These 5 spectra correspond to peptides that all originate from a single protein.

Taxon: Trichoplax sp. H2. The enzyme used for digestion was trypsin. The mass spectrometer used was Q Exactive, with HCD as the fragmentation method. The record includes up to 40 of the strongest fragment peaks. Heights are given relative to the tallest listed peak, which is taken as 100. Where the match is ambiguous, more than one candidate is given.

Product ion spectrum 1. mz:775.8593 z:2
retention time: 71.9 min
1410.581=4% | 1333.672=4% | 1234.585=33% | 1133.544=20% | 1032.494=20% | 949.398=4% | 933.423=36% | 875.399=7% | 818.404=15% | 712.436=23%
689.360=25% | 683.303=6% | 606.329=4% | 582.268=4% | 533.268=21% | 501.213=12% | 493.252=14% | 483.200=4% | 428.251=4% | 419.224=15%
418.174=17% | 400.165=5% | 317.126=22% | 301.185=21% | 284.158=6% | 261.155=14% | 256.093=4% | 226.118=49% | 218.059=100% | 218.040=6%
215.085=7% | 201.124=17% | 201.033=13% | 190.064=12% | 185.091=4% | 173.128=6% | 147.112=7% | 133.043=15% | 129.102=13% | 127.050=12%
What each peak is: 129.102 (y1-H2O), 133.043 (immonium C(cam)), 147.112 (y1), 173.128 (internal-VT-CO), 190.064 (a2), 201.124 (internal-VT), 218.059 (b2), 261.155 (y2), 317.126 (b3), 400.165 (b4-H2O), 418.174 (b4), 419.224 (y4), 501.213 (b5-H2O), 533.268 (y5), 689.360 (y7), 818.404 (y8), 933.423 (y9), 1032.494 (y10), 1133.544 (y11), 1234.585 (y12), 1333.672 (y13)
Putative IDs:
- GC(cam)VTTVDEGVNSANK, 99%

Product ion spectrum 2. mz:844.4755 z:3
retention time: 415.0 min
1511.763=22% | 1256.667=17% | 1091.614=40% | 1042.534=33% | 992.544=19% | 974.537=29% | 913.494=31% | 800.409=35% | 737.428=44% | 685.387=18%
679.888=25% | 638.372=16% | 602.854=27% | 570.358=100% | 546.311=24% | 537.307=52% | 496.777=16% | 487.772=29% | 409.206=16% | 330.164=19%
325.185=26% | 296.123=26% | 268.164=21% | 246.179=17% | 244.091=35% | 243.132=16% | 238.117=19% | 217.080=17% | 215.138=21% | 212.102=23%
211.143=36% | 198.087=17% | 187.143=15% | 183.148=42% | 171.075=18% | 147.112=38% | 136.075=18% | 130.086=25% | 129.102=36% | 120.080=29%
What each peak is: 129.102 (y1-H2O), 130.086 (y1-NH3), 147.112 (y1), 187.143 (internal-TL-CO), 212.102 (internal-PN), 215.138 (internal-TL), 243.132 (internal-LE), 246.179 (y2), 325.185 (internal-PNL), 487.772 (b10-H2O++), 496.777 (b10++), 537.307 (b11-H2O++), 546.311 (b11++), 570.358 (y5), 602.854 (b12++), 638.372 (b13++), 679.888 (b14-H2O++), 685.387 (y6), 737.428 (b7), 800.409 (y7), 913.494 (y8), 974.537 (b10-H2O), 992.544 (b10), 1042.534 (y9), 1091.614 (b11), 1256.667 (y11)
Putative IDs:
- RPGAILEPASVLATLELDDPNLVK, 99%

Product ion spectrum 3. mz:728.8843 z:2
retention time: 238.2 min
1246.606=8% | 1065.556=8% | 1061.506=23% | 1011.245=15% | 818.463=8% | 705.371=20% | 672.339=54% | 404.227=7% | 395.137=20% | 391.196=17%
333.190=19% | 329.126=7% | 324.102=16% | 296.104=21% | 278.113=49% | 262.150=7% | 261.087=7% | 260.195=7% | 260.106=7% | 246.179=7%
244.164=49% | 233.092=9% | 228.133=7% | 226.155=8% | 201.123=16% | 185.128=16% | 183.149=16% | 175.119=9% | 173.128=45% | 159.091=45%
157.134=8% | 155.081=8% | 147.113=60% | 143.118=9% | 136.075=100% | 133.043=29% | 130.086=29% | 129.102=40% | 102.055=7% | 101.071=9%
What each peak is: 101.071 (immonium Q), 102.055 (immonium E), 129.102 (y1-H2O), 130.086 (y1-NH3), 147.113 (y1), 159.091 (immonium W), 183.149 (a2), 333.190 (y2), 404.227 (y3), 672.339 (y12++), 705.371 (y6)
Putative IDs:
- LPGENQIGMIAWK, 99%

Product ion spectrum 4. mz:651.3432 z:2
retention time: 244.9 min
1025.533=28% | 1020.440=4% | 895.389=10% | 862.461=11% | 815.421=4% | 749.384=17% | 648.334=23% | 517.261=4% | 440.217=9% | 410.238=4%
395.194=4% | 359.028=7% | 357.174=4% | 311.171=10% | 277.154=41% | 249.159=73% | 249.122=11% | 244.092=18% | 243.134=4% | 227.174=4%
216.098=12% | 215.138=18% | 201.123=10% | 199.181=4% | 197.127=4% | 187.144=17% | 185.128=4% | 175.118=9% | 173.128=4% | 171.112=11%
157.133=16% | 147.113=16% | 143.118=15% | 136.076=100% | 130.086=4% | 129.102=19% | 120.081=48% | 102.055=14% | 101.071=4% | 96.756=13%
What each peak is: 120.081 (immonium F), 129.102 (y1-H2O), 130.086 (y1-NH3), 136.076 (immonium Y), 147.113 (y1), 187.144 (internal-LT-CO), 197.127 (internal-LT-H2O), 201.123 (y2-NH3), 215.138 (internal-LT), 249.159 (a2), 277.154 (b2), 440.217 (b3), 648.334 (y6), 749.384 (y7), 862.461 (y8), 1025.533 (y9)
Putative IDs:
- YLYLTPADFAK, 99%

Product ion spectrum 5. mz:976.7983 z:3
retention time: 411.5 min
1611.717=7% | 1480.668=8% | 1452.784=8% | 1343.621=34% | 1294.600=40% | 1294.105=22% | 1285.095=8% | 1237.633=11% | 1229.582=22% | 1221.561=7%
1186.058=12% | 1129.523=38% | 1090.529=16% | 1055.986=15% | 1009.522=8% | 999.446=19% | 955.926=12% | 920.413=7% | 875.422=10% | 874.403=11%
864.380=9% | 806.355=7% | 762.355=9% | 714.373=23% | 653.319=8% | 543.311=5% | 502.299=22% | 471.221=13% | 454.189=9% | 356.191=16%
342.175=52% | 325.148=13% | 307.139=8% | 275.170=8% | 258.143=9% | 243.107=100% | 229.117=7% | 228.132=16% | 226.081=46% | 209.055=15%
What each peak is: 226.081 (b2-NH3), 228.132 (internal-QV), 229.117 (internal-VE), 243.107 (b2), 258.143 (y2-NH3), 275.170 (y2), 325.148 (b3-NH3), 342.175 (b3), 356.191 (internal-NLQ), 454.189 (b4-NH3), 471.221 (b4), 502.299 (y4), 653.319 (b6-H2O), 714.373 (y6), 806.355 (y13++), 874.403 (y7), 920.413 (y15++), 955.926 (y16++), 999.446 (y17++), 1055.986 (y18++), 1129.523 (y19++), 1186.058 (y20++), 1229.582 (y21++), 1285.095 (y22-H2O++), 1294.105 (y22++), 1294.600 (y22++ M+1), 1343.621 (y11), 1480.668 (y12), 1611.717 (y13)
Putative IDs:
- NQVESIFLSAIDMHGHQFC(cam)PDNLQK, 99%

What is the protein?
Acetyl-CoA carboxylase (TRIADDRAFT_22916, B3RSH2, Trichoplax adhaerens).